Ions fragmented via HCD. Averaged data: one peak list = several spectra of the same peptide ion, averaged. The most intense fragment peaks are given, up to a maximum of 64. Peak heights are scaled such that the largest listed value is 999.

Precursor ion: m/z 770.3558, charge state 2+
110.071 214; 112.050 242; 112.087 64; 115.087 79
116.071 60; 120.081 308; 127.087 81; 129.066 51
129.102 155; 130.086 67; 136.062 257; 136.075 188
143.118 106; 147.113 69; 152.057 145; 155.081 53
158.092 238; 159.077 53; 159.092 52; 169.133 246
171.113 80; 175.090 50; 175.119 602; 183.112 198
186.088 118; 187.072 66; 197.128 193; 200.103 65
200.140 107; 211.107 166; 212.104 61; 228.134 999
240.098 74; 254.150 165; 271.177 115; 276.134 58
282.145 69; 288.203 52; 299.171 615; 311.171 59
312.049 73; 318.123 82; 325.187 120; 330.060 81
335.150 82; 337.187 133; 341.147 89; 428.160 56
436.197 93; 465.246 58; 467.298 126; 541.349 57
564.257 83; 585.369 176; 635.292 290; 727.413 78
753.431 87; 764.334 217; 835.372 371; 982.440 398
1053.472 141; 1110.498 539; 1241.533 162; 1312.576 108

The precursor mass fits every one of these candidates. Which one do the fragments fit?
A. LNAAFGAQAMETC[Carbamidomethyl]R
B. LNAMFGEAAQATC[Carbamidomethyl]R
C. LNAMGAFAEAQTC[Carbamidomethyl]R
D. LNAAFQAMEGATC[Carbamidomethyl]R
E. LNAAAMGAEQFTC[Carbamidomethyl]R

C, LNAMGAFAEAQTC[Carbamidomethyl]R. Count of matched b and y ions: 7 for A, 9 for B, 14 for C, 8 for D and 7 for E.

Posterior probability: 99%
Assignments:
112.087,immonium R-NH3
120.081,immonium F
129.066,int. GA
158.092,y1-NH3
159.092,y1-NH3 13C
175.119,y1
186.088,int. NA
200.103,int. AQ
200.140,a2
211.107,b2-NH3
228.134,b2
271.177,a3
276.134,int. GAF
282.145,b3-NH3
299.171,b3
318.123,y2-NH3
335.150,y2
436.197,y3
564.257,y4
635.292,y5
764.334,y6
835.372,y7
982.440,y8
1053.472,y9
1110.498,y10
1241.533,y11
1312.576,y12